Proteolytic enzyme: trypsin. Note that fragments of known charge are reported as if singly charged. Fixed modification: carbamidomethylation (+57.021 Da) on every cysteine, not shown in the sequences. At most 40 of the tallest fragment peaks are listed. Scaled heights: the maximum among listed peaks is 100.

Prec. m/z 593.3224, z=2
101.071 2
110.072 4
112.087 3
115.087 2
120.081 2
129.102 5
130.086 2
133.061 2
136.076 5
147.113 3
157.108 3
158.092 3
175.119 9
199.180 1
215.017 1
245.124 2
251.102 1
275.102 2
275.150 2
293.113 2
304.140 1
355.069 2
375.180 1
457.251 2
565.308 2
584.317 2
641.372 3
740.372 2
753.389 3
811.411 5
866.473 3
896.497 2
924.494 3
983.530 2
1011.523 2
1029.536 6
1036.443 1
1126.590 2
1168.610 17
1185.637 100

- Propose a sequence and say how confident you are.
  RYISYGALSR, almost certain

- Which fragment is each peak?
  y1 = 175.119, y7 = 753.389, y8 = 866.473, y9 = 1029.536, b6 = 740.372, b7 = 811.411, b8 = 924.494, b9 = 1011.523, y1-H2O = 157.108, y1-NH3 = 158.092, y2-NH3 = 245.124, a8 = 896.497, a9 = 983.530, precursor-H2O++ = 584.317, precursor = 1185.637, imm. R-NH3 = 112.087, imm. Y = 136.076

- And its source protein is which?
  Rapid alkalinization factor-like (LOC104230698, A0A1U7X4R2, Nicotiana sylvestris), residues 83 to 92; the same sequence is also encoded elsewhere (other genes: 1).

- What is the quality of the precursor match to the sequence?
  By calculation the m/z is 593.3224, which means an error of 0.0 ppm.